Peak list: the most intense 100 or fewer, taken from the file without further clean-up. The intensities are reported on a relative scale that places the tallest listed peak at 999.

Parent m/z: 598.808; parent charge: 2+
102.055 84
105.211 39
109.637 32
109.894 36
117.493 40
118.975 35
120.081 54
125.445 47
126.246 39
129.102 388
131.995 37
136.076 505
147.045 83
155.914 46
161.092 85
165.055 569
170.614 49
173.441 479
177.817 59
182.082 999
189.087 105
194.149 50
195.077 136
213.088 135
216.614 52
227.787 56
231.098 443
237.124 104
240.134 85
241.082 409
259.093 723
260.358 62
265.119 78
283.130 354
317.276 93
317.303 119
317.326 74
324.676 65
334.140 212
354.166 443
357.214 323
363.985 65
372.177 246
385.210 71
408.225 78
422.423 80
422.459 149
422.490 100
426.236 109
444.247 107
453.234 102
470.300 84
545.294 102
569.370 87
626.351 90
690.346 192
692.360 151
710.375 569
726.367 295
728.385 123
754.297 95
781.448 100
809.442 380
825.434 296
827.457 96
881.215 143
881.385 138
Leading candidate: EEIVKEVSTY
Match confidence: 99%
Modified residues: none; Matched intensity: 58%; Bonds covered: 7 of 9
Assignments: a1 at 102.055; Imm-Y at 136.076; int. ST-28 at 161.092; y1 at 182.082; int. ST at 189.087; a2 at 231.098; b2-18 at 241.082; b2 at 259.093; y2-18 at 265.119; y2 at 283.130; b3-18 at 354.166; int. VKE at 357.214; b3 at 372.177; int. KEVS at 444.247; b4-18 at 453.234; int. EIVK at 470.300; b6-18 at 710.375; y6 at 726.367; b6 at 728.385; b7-18 at 809.442; y7 at 825.434; b7 at 827.457

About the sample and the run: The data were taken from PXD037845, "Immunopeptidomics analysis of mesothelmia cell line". The sample material stems from Homo sapiens. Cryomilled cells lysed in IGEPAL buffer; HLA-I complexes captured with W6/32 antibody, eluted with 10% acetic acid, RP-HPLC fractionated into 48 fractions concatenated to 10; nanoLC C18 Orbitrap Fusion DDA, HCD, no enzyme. Proteolytic digestion was not part of the sample preparation. Which instrument? Orbitrap Fusion.